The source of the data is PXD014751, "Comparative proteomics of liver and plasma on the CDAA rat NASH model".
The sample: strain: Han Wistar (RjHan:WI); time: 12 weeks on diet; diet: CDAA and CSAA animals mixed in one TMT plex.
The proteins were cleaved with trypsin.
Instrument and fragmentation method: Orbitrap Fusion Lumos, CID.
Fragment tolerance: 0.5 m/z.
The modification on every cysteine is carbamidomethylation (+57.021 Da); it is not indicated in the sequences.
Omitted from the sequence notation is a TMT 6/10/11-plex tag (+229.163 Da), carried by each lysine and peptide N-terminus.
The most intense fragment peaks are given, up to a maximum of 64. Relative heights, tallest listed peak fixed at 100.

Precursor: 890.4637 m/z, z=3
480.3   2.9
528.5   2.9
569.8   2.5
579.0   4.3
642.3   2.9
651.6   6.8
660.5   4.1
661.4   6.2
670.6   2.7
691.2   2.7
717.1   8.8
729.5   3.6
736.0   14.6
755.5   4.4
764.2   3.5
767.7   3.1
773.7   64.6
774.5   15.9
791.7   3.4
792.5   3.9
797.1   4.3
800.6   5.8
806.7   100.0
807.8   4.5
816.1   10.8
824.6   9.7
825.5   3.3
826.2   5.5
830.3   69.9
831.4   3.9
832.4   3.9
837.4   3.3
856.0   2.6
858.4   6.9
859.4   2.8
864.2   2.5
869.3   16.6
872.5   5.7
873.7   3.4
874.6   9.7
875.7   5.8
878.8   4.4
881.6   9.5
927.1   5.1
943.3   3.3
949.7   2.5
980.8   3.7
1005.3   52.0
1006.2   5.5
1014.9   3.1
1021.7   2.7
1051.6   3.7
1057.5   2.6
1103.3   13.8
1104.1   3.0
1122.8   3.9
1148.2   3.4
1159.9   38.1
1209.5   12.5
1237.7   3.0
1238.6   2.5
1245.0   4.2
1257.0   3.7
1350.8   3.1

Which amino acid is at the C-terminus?
That is tyrosine (Y).

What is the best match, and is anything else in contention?
APDELHYTYLDTFGRPVIVAY
Confidence in the match: 99%

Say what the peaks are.
b4 (642.3), y6 (661.4), b10 2+ (717.1), b17 3+ (736.0), b5 (755.5), b18 3+ (773.7), b19 3+ (806.7), b12-H2O 2+ (816.1), b20 3+ (830.3), y8 (874.6), y8 isotope (875.7), b14 2+ (927.1), b15 2+ (1005.3), y9 (1021.7), b17 2+ (1103.3), y10 (1122.8), b18 2+ (1159.9), b19 2+ (1209.5), y11 (1237.7), y11 isotope (1238.6), y12 (1350.8)

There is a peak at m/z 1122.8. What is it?
Peak m/z 1122.8 -> y10: the last 10 residues (TFGRPVIVAY), charge 1+.

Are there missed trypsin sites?
None.

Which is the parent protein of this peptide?
Dolichyl-diphosphooligosaccharide--protein glycosyltransferase subunit 1 (Rpn1, P07153), residues 390 to 410.